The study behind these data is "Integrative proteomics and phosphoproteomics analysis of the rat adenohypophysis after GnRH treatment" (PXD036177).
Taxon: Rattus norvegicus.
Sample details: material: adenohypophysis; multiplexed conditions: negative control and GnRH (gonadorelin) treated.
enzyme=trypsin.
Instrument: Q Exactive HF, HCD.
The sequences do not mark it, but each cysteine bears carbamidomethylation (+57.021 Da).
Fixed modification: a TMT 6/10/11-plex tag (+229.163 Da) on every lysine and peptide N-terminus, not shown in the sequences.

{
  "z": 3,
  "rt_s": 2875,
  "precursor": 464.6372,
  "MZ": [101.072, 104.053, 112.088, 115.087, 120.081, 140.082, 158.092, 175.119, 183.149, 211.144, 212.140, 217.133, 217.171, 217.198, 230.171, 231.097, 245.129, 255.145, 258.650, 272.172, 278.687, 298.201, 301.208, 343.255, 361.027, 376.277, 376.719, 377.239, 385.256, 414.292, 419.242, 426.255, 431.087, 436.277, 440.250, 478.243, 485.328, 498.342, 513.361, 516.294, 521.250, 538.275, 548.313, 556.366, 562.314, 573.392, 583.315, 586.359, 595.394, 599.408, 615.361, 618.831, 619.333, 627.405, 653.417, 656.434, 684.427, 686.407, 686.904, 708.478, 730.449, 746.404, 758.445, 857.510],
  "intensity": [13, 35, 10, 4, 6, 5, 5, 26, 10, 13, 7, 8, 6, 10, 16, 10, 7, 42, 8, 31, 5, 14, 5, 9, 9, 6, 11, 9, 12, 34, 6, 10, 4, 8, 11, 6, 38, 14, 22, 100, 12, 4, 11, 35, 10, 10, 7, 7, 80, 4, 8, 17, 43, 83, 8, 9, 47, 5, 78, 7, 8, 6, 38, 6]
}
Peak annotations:
y1 +R 175.119
y2 +P 272.172
y3 +I 385.256
y4 +L 498.342
y5 +P 595.394
y5²⁺ 298.201
y6 +L 708.478
b1 +A 301.208
b2 +L 414.292
b3 +A 485.328
b4 +A 556.366
b5 +Q 684.427
y1-NH3 158.092
y2-NH3 255.145
a5 656.434
immonium Q 101.072
immonium R-NH3 112.088
intact tag 230.171
Best match: ALAAQLPLIPR
Conf.: very strong, 99%
Modifications: only the fixed ones
Chemical formula: C62[13C]4H115N16[15N]O15
Error: +2.5 ppm
Share of listed intensity explained: 38%
Cleavages seen: 10 of 10
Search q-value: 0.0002
Order not fixed by the main ion series: none